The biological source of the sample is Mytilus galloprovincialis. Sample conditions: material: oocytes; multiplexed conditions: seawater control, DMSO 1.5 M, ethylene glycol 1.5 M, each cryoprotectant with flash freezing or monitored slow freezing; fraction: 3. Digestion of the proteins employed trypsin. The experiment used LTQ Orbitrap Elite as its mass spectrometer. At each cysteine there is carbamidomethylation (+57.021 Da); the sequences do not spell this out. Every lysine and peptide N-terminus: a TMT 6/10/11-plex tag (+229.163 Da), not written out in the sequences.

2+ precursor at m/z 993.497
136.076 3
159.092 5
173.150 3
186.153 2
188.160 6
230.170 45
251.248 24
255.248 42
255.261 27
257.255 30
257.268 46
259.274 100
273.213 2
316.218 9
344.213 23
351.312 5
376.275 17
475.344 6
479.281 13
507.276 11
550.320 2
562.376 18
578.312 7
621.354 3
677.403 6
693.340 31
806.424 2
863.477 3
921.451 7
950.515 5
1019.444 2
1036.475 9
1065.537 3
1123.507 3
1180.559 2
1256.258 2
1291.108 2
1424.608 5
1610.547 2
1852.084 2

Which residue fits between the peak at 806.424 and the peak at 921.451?
gap=115.027; residue=aspartate (D); residue mass=115.027

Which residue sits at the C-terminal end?
Residue: lysine (K).

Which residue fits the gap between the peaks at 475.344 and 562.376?
The gap equals 87.032 and corresponds to serine (S), which has a residue mass of 87.032.

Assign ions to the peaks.
376.28 y1 +K
475.34 y2 +V
562.38 y3 +S
677.40 y4 +D
863.48 y5 +W
950.52 y6 +S
1065.54 y7 +D
1180.56 y8 +D
344.21 b1 +N
507.28 b2 +Y
578.31 b3 +A
693.34 b4 +D
806.42 b5 +I
921.45 b6 +D
1036.48 b7 +D
1123.51 b8 +S
1424.61 b10 +WD
1019.44 b7-NH3
316.22 a1
479.28 a2
550.32 a3
136.08 Imm-Y
159.09 Imm-W
230.17 intact tag

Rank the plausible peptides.
NYADIDDSWDSVK
Probability correct: 99%

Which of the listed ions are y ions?
y1, y2, y3, y4, y5, y6, y7 and y8.